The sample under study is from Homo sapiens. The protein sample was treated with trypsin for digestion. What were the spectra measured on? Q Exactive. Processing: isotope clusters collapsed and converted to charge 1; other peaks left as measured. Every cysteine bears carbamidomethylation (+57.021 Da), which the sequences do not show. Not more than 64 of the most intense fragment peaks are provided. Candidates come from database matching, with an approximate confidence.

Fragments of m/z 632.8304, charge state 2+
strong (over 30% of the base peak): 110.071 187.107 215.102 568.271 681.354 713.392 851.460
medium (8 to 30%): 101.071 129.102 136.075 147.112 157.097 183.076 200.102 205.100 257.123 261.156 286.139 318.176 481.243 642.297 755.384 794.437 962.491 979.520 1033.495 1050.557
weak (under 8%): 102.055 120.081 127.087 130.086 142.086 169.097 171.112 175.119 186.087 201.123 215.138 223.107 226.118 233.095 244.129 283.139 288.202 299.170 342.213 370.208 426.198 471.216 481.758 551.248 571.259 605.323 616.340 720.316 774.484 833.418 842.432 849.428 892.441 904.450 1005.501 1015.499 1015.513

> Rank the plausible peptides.
#1 DVAQGILSYGNK: 99%

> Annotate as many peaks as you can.
187.107,a2
851.460,y8
215.102,b2
681.354,y6
568.271,y5
481.243,y4
129.102,y1-H2O
1050.557,y10
200.102,int. AQ
962.491,y9-NH3
318.176,y3
136.075,immonium Y
286.139,b3
794.437,y7
101.071,immonium Q
979.520,y9
147.112,y1
257.123,int. AQG
261.156,y2
299.170,int. VAQ
471.216,b5
130.086,y1-NH3
171.112,int. VA
186.087,int. QG
244.129,y2-NH3
370.208,int. AQGI
551.248,y5-NH3
201.123,int. LS

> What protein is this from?
Granzyme H (GZMH, P20718), residues 210 to 221.

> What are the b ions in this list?
b2, b3 and b5.

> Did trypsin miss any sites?
None were missed.